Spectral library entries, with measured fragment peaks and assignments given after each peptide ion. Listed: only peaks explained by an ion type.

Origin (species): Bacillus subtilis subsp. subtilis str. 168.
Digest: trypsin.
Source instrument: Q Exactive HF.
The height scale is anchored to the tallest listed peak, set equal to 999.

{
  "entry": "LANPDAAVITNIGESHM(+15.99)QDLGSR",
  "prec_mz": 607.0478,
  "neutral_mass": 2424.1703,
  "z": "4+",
  "productMz": [110.0716, 157.1335, 175.1191, 185.1285, 216.0978, 242.1500, 299.1713, 319.1723, 432.2566, 454.2295, 520.9078, 584.7703, 588.2571, 616.7693, 636.2999, 653.3250, 673.3110, 730.3345, 752.3937, 780.8571, 828.8836, 837.4001, 982.4648],
  "abundance": [237, 212, 109, 289, 234, 103, 201, 148, 310, 110, 114, 184, 110, 999, 137, 321, 106, 401, 392, 516, 115, 131, 110],
  "label": ["imm. H", "a2", "y1", "b2", "internal TN", "internal AAV", "b3", "y3", "y4", "internal PDAAV", "y14+++", "y11-CH4SO++", "y10++", "y11++", "b7-NH3", "b7", "y12++", "y13++", "b8", "y14++", "y15-NH3++", "y15++", "y9-CH4SO"]
}
Match probability: 99%

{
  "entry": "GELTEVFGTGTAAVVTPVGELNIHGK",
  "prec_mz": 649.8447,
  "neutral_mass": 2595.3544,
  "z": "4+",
  "productMz": [102.0552, 110.0715, 120.0809, 129.1022, 147.1126, 159.0763, 169.1334, 171.1128, 171.1489, 173.1284, 187.0712, 187.1439, 197.1284, 199.1439, 201.1232, 204.1341, 215.1389, 231.0974, 300.1549, 330.1653, 341.1924, 401.2027, 532.2981, 582.8217, 629.3124, 632.3562, 681.8905, 717.4094, 752.9276, 867.4678, 901.9914, 1063.5889, 1164.6348, 1165.6401],
  "abundance": [188, 155, 702, 152, 190, 865, 476, 251, 165, 146, 809, 154, 423, 191, 426, 191, 209, 240, 248, 170, 209, 235, 999, 577, 221, 254, 219, 410, 158, 552, 155, 900, 199, 213],
  "label": ["imm. E", "imm. H", "imm. F", "y1-H2O", "y1", "a2", "internal PV-CO", "internal AV", "internal VV-CO", "internal VT-CO", "b2", "internal LT-CO", "internal PV", "internal VV", "internal VT", "y2", "internal LT", "internal TE", "b3", "internal TEV", "y3", "b4", "y10++", "y11++", "b6", "y12++", "y13++", "y14++", "y15++", "y8", "y19-H2O++", "y10", "y11", "y11 isotope"]
}
Match probability: 99%

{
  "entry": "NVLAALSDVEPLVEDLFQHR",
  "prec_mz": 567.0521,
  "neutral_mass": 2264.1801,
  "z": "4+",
  "productMz": [102.0553, 110.0716, 120.0811, 157.1336, 175.1190, 183.1493, 185.1286, 186.1238, 201.1234, 203.0665, 211.1440, 214.1187, 229.1184, 256.1653, 310.2125, 312.1775, 327.2026, 398.2400, 418.5592, 440.2365, 469.2773, 522.2672, 582.3608, 587.3053, 627.3362, 691.8582, 692.3580, 700.3888, 741.3896, 784.4184, 815.4153, 842.4204, 944.4600, 1043.5273, 1253.6683],
  "abundance": [333, 164, 272, 165, 270, 499, 298, 999, 172, 150, 530, 557, 308, 180, 222, 212, 409, 357, 214, 184, 389, 285, 212, 200, 863, 198, 205, 167, 175, 213, 194, 185, 499, 240, 168],
  "label": ["imm. E", "imm. H", "imm. F", "internal LA-CO", "y1", "internal PL-CO", "internal LA", "a2", "internal LS", "internal SD", "internal PL", "b2", "internal VE", "internal LAA", "internal PLV", "y2", "b3", "b4", "y10+++", "y3", "b5", "y8++", "b6", "y4", "y10++", "y11++", "y11++ isotope", "y5", "y12++", "b8", "y6", "y14++", "y7", "y8", "y10"]
}
Match probability: 99%

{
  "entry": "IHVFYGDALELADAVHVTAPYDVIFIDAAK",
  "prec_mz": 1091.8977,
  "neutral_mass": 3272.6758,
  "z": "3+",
  "productMz": [110.0715, 120.0810, 129.1023, 130.0863, 136.0756, 147.1127, 200.1391, 209.1396, 218.1499, 223.1551, 237.1345, 251.1501, 289.1867, 300.1550, 350.2183, 376.1500, 404.2139, 475.2184, 497.2866, 517.2979, 660.3519, 664.3678, 1251.6621, 1322.6993, 1423.7452, 1512.2760, 1522.8184, 1659.8776, 1660.8827],
  "abundance": [414, 89, 95, 57, 62, 124, 49, 114, 56, 103, 111, 999, 97, 63, 542, 74, 84, 45, 105, 44, 82, 70, 84, 59, 96, 57, 41, 40, 45],
  "label": ["imm. H", "imm. F", "y1-H2O", "y1-NH3", "imm. Y", "y1", "y2-H2O", "internal HV-CO", "y2", "a2", "internal HV", "b2", "y3", "internal DAL", "b3", "internal PYD", "y4", "internal PYDV", "b4", "y5", "b5", "y6", "y11", "y12", "y13", "y28++", "y14", "y15", "y15 isotope"]
}
Match probability: 99%